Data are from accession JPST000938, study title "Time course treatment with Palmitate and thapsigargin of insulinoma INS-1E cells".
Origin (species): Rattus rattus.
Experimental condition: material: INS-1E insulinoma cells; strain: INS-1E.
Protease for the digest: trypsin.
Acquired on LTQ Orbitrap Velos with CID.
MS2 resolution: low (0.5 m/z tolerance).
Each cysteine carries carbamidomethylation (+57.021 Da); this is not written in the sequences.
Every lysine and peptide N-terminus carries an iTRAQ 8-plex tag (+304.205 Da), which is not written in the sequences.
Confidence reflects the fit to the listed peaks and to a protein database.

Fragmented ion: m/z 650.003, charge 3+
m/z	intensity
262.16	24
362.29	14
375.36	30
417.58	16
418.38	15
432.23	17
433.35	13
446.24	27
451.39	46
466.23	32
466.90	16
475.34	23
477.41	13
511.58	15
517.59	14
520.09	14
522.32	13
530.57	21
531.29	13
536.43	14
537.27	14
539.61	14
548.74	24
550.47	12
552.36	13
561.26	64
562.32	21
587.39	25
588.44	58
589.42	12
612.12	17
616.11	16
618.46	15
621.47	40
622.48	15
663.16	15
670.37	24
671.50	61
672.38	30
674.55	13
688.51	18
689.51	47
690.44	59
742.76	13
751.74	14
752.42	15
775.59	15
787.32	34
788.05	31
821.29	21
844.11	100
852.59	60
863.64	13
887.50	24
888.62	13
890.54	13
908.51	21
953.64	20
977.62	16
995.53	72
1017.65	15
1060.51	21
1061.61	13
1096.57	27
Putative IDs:
  GLLTYTSW(diox)EDALSR | 90%
Mods: dioxidation on W8; Chemical formula: C79[13C]7H134N21[15N]O29; Monoisotopic mass: 1946.9892 Da; Explained intensity: 54%; Backbone bonds with an ion: 13 of 13; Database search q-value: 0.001; Precursor neutral mass: 1946.987 Da; Residues the ladder does not order: none
Fragment annotation:
262.16	24	y2
362.29	14	b1
375.36	30	y3
417.58	16	unassigned
418.38	15	unassigned
432.23	17	unassigned
433.35	13	unassigned
446.24	27	y4
451.39	46	unassigned
466.23	32	unassigned
466.90	16	unassigned
475.34	23	b2
477.41	13	unassigned
511.58	15	unassigned
517.59	14	unassigned
520.09	14	unassigned
522.32	13	unassigned
530.57	21	unassigned
531.29	13	unassigned
536.43	14	unassigned
537.27	14	unassigned
539.61	14	unassigned
548.74	24	y9 2+
550.47	12	unassigned
552.36	13	unassigned
561.26	64	y5
562.32	21	y5 isotope
587.39	25	unassigned
588.44	58	b3
589.42	12	b3 isotope
612.12	17	unassigned
616.11	16	unassigned
618.46	15	unassigned
621.47	40	unassigned
622.48	15	unassigned
663.16	15	unassigned
670.37	24	unassigned
671.50	61	b4-H2O
672.38	30	b4-H2O isotope
674.55	13	unassigned
688.51	18	unassigned
689.51	47	b4
690.44	59	y6
742.76	13	unassigned
751.74	14	unassigned
752.42	15	unassigned
775.59	15	unassigned
787.32	34	b11 2+
788.05	31	unassigned
821.29	21	unassigned
844.11	100	b12 2+
852.59	60	b5
863.64	13	unassigned
887.50	24	b13 2+
888.62	13	unassigned
890.54	13	unassigned
908.51	21	y7
953.64	20	b6
977.62	16	unassigned
995.53	72	y8
1017.65	15	unassigned
1060.51	21	unassigned
1061.61	13	unassigned
1096.57	27	y9